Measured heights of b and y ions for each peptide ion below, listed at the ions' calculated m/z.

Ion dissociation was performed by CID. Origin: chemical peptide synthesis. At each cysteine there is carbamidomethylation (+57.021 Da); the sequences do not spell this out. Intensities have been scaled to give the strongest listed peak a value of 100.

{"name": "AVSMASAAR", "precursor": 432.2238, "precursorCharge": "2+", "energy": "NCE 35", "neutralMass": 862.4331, "x": [171.113,175.119,246.156,258.145,303.655,317.193,347.171,389.185,396.705,404.225,460.222,475.262,547.254,606.303,618.292,689.329,693.335,792.403], "abundance": [24,6,5,6,1,8,18,6,2,24,12,27,5,9,3,2,100,1], "annotation": ["b2","y1","y2","b3","y6²⁺","y3","y7²⁺","b4","y8²⁺","y4","b5","y5","b6","y6","b7","b8","y7","y8"]}

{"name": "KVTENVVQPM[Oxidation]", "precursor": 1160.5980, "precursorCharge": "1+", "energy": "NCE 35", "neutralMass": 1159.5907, "x": [329.218,391.165,458.261,490.233,572.304,589.301,671.372,703.344,770.441,832.387,898.499,933.435,995.552,1032.503], "abundance": [1,1,1,1,2,1,14,1,21,1,100,1,5,1], "annotation": ["b3","y3","b4","y4","b5","y5","b6","y6","b7","y7","b8","y8","b9","y9"]}

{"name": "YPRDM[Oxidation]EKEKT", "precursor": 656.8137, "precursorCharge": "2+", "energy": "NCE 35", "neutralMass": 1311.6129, "x": [248.160,377.203,417.224,448.705,468.716,505.298,526.756,532.251,533.237,575.282,597.285,634.341,679.287,781.376,808.329,896.403,936.424,1052.504,1065.467,1193.562], "abundance": [4,1,1,1,1,3,1,9,17,3,100,4,1,4,6,1,15,1,13,1], "annotation": ["y2","y3","b3","y7²⁺","b7²⁺","y4","y8²⁺","b4","b8²⁺","y9²⁺","b9²⁺","y5","b5","y6","b6","y7","b7","y8","b8","b9"]}

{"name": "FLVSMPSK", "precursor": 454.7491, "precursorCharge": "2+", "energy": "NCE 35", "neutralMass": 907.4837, "x": [147.113,231.623,234.145,261.160,275.139,324.673,331.198,360.228,381.215,447.260,462.238,549.270,578.301,648.339,675.353,761.423,762.385], "abundance": [1,1,6,44,1,1,4,9,1,1,3,31,1,100,1,3,2], "annotation": ["y1","y4²⁺","y2","b2","y5²⁺","y6²⁺","y3","b3","y7²⁺","b4","y4","y5","b5","y6","b6","y7","b7"]}

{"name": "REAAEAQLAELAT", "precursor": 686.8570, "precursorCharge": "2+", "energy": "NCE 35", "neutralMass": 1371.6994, "x": [286.151,304.187,357.188,428.225,433.229,435.227,470.746,504.266,535.267,557.268,591.809,617.350,627.328,745.409,756.363,816.446,869.448,940.485,945.489,1016.526,1069.527,1087.563,1182.611,1216.606,1253.648], "abundance": [2,1,1,1,1,1,2,1,18,2,73,2,100,1,4,1,5,6,1,1,11,1,4,1,1], "annotation": ["b2","y3","b3","b4","y4","b8²⁺","b9²⁺","y5","b10²⁺","b5","b11²⁺","y6","b12²⁺","y7","b7","y8","b8","b9","y9","y10","b10","y11","b11","y12","b12"]}

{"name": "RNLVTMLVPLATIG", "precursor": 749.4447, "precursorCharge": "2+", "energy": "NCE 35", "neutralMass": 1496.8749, "x": [271.151,290.171,361.208,384.235,464.276,474.292,483.304,512.802,569.344,571.345,584.352,604.863,655.387,670.413,711.929,715.392,783.497,828.476,914.538,927.544,1015.586,1024.597,1114.654,1137.681,1208.718,1309.766,1341.781], "abundance": [1,2,1,1,2,1,4,2,3,80,5,16,27,17,36,4,2,18,2,100,3,1,1,5,10,4,1], "annotation": ["b2","y3","y4","b3","b8²⁺","y5","b4","b9²⁺","b10²⁺","y6","b5","b11²⁺","b12²⁺","y7","b13²⁺","b6","y8","b7","y9","b8","y10","b9","y11","b10","b11","b12","y13"]}